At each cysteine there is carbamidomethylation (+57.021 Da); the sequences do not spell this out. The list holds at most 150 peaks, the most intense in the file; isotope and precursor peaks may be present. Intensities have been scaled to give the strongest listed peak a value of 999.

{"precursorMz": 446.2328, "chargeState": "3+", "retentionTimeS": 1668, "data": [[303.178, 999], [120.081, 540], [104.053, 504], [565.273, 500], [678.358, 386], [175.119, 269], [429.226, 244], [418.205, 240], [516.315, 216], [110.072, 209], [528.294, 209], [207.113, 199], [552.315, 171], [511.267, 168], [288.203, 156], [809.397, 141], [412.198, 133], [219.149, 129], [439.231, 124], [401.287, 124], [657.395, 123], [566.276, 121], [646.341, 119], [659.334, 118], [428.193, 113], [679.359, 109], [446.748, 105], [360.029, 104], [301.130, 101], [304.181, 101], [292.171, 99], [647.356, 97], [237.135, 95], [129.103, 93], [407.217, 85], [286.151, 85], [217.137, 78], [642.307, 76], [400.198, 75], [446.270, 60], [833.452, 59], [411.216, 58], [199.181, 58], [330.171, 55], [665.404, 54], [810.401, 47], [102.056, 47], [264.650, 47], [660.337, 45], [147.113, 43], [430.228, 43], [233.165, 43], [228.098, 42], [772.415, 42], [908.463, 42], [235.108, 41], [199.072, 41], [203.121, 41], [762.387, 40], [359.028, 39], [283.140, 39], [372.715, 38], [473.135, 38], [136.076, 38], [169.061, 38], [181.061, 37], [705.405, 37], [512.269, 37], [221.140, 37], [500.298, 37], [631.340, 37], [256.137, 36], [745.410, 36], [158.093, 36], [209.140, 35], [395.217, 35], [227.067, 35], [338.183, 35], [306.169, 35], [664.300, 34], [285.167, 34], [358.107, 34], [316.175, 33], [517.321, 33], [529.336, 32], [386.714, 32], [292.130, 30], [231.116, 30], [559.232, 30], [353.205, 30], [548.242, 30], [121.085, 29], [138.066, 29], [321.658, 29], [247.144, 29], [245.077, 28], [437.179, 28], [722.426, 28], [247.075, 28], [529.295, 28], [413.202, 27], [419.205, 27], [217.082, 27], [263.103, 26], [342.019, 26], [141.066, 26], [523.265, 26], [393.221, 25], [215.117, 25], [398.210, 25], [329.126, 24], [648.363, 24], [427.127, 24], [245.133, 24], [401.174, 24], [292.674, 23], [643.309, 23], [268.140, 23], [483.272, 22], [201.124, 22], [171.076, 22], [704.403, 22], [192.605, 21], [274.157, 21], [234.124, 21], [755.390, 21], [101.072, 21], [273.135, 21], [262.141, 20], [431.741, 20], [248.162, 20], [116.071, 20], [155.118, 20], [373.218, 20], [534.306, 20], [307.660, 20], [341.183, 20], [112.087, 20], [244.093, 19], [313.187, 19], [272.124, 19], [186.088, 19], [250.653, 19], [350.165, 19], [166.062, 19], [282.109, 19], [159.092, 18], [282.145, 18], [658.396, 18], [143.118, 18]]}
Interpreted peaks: 101.072 is Q immonium, 104.053 is M immonium, 110.072 is H immonium, 112.087 is R-NH3 immonium, 120.081 is F immonium, 121.085 is F immonium 13C, 136.076 is Y immonium, 158.093 is y1-NH3+, 175.119 is y1+, 203.121 is internal-VM-CO, 209.140 is internal-HV-CO, 215.117 is b3++, 217.137 is internal-ML-CO, 231.116 is internal-VM, 235.108 is internal-FD-CO, 237.135 is internal-HV, 244.093 is internal-DQ, 245.133 is internal-ML, 256.137 is b4-NH3++, 263.103 is internal-FD, 264.650 is b4++, 273.135 is internal-YH-CO, 274.157 is b2-H2O+, 283.140 is y4++, 285.167 is y2-H2O+, 286.151 is y2-NH3+, 301.130 is internal-YH, 303.178 is y2+, 304.181 is y2+ 13C, 321.658 is b5-NH3++, 330.171 is b5++, 386.714 is b6++, 400.198 is y3-H2O+, 401.174 is y3-NH3+, 411.216 is b3-H2O+, 412.198 is b3-NH3+, 413.202 is b3-NH3+ 13C, 418.205 is y3+, 419.205 is y3+ 13C, 429.226 is b3+, 430.228 is b3+ 13C, 500.298 is a4+, 511.267 is b4-NH3+, 512.269 is b4-NH3+ 13C, 523.265 is y8++, 528.294 is b4+, 529.295 is b4+ 13C, 548.242 is y4-NH3+, 565.273 is y4+, 566.276 is y4+ 13C, 631.340 is a5+, 642.307 is b5-NH3+, 643.309 is b5-NH3+ 13C, 659.334 is b5+, 660.337 is b5+ 13C, 678.358 is y5+, 679.359 is y5+ 13C, 755.390 is b6-NH3+, 772.415 is b6+, 809.397 is y6+, 810.401 is y6+ 13C, 908.463 is y7+
Top candidate: KYHVMLFDQR
Confidence in the match: confident, 99%
Other candidates: none found
PTMs: none | Formula: C61H93N17O15S | Calculated mass: 1335.6758 Da | Precursor error: +0.6 ppm | Protein: Proline iminopeptidase (pip, A0A6L9JPC1) | Protein positions: 63-72 | Protein's organism: Photorhabdus laumondii | Observed mass: 1335.677 Da

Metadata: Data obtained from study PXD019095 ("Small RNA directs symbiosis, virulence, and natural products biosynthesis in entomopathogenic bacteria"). Sample: Photorhabdus laumondii. Digestion of the proteins employed trypsin. Data were collected on Q Exactive.